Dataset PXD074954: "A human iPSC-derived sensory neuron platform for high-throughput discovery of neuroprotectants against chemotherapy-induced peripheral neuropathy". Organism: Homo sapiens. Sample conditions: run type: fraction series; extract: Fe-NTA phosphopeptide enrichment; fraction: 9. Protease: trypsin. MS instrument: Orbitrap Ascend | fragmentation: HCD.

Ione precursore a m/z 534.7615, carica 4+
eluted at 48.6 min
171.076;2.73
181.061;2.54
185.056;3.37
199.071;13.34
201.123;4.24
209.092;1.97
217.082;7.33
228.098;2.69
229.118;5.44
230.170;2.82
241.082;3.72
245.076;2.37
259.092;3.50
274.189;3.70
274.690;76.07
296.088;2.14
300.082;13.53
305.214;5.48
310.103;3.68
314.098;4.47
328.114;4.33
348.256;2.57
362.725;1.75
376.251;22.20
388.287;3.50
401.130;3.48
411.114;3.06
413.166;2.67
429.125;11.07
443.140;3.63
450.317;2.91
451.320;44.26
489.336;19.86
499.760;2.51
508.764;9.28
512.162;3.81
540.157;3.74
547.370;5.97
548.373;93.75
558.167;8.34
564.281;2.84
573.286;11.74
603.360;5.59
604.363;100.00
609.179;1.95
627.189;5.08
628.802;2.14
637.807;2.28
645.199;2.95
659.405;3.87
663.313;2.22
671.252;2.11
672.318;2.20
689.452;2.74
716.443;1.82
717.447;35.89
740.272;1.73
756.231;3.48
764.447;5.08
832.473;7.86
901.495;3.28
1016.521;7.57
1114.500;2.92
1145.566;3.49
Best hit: [TMTpro]-ALDIDS[Phospho]DEESEPK[TMTpro]
Assignment confidence: almost certain, 99%
Next best: nothing close
Precursor error: +0.0 ppm | Source protein: Rho guanine nucleotide exchange factor 26 (ARHGEF26, Q96DR7) | Protein positions: 387-399 | Species: Homo sapiens | Residues whose order the peaks leave open: S6-D7, S10-E11
Assignments: 199.071 int ES-H2O; 201.123 int LD-CO; 217.082 int ES; 229.118 int LD; 241.082 int EE-H2O; 245.076 int DE; 259.092 int EE; 274.690 y2²⁺; 305.214 whole tag; 348.256 a1; 376.251 b1; 451.320 y1; 489.336 b2; 548.373 y2; 604.363 b3; 659.405 y3-H2O; 689.452 a4; 717.447 b4; 764.447 y4; 832.473 b5; 901.495 b6-H3PO4; 1016.521 b7-H3PO4; 1114.500 b7; 1145.566 b8-H3PO4